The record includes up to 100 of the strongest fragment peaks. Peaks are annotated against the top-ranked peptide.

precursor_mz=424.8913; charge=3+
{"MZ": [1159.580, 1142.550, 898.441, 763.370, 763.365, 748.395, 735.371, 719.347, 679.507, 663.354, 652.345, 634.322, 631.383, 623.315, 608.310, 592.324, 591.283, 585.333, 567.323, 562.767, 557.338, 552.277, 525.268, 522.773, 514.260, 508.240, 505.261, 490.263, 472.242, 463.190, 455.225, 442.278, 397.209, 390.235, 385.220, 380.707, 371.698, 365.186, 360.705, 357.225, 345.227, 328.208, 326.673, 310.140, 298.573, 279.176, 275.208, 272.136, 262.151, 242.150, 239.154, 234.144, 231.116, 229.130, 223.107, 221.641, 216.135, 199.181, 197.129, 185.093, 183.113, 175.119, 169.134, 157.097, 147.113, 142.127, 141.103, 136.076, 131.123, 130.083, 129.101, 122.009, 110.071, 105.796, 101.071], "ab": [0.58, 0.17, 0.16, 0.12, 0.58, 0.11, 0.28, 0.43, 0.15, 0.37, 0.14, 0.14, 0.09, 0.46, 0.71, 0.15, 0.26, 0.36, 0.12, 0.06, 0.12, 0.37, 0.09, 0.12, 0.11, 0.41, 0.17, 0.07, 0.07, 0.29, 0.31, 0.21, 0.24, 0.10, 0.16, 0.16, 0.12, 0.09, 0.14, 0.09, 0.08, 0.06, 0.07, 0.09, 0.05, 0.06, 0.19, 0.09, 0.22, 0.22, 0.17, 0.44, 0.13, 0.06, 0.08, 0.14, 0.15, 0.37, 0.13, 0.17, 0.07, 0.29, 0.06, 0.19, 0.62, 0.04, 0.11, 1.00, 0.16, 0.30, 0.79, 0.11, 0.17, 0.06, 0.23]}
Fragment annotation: {"imm. Q": 101.071, "y1-H2O+": 129.101, "imm. Y": 136.076, "y1+": 147.113, "y2-H2O+": 216.135, "y2+": 234.144, "a3+": 357.225, "b3+": 385.220, "y3+": 397.209, "y4-NH3+": 508.240, "y8-NH3++": 514.260, "y8++": 522.773, "y4+": 525.268, "a5+": 557.338, "b5-H2O+": 567.323, "b5+": 585.333, "b6+": 748.395, "y9-NH3+": 1142.550, "y9+": 1159.580}
Proposed peptides:
* LDRLSYQYSK (very strong, 99%)
Modifications: none; Formula: C57H89N15O18; Mass error: +0.8 ppm; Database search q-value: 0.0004

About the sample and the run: Source species: Acipenser baerii. Cleavage enzyme: trypsin. Instrument: Orbitrap Exploris 480.